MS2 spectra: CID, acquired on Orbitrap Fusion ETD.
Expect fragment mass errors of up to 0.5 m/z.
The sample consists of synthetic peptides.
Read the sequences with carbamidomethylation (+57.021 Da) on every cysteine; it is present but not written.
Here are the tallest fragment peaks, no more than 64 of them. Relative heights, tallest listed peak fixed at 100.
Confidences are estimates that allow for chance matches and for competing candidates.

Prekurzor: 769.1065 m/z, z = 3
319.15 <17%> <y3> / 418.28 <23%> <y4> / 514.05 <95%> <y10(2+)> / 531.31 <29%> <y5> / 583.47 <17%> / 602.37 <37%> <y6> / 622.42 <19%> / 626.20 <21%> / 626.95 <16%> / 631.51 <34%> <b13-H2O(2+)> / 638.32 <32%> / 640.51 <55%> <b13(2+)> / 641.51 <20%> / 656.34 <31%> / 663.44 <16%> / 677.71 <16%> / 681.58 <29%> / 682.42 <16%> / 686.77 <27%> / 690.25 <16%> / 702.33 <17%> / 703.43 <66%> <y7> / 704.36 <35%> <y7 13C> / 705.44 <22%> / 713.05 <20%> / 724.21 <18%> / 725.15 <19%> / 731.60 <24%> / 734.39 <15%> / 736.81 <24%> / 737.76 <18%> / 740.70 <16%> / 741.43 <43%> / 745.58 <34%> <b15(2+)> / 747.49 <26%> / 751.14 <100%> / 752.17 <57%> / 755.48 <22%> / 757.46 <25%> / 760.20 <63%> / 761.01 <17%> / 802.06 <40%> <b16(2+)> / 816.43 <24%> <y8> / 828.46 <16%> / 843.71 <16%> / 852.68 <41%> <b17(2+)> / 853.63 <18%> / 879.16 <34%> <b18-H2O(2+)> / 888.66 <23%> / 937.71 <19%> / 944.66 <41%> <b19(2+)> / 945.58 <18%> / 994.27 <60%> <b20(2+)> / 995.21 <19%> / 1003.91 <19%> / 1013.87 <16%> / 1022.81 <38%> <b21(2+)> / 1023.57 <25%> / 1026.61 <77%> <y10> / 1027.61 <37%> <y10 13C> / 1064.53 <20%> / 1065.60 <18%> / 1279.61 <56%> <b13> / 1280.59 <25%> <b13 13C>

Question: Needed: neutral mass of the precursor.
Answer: 2304.298 Da, found by subtracting 1.00728 from the m/z and multiplying the difference by 3.

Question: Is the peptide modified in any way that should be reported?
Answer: Nope.

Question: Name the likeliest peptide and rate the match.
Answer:
#1 TASDLLGNHSLGLPLITALVGSR, 0.90

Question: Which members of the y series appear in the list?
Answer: y3, y4, y5, y6, y7, y8 and y10.